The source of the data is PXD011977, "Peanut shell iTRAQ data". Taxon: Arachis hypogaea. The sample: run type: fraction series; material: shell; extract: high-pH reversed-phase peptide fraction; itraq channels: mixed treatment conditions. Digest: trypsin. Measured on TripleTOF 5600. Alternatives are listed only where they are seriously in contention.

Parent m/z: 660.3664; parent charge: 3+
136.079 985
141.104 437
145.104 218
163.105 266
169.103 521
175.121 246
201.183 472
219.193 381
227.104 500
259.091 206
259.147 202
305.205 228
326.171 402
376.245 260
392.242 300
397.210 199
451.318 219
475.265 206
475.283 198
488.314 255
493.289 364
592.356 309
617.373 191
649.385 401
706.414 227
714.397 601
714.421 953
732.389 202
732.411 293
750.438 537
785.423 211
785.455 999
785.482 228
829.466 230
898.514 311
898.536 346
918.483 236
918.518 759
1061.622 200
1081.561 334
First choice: [iTRAQ8plex]-STVGTPAYIAPEVLTR, 99%
Formula: C82[13C]7H147N22[15N]O27
Precursor error: -13.5 ppm
Share of listed intensity explained: 53%
Cleavages seen: 12 of 15
Order not fixed by the main ion series: P6-A7, V13-T15
Peak annotations:
175.121 y1
227.104 internal PE
326.171 internal PEV
392.242 b1
397.210 internal APEV
475.283 b2-H2O
488.314 y4
493.289 b2
592.356 b3
617.373 y5
649.385 b4
714.421 y6
732.411 b5-H2O
750.438 b5
785.423 y15-H2O 2+
785.455 y7
829.466 b6-H2O
898.536 y8
918.518 b7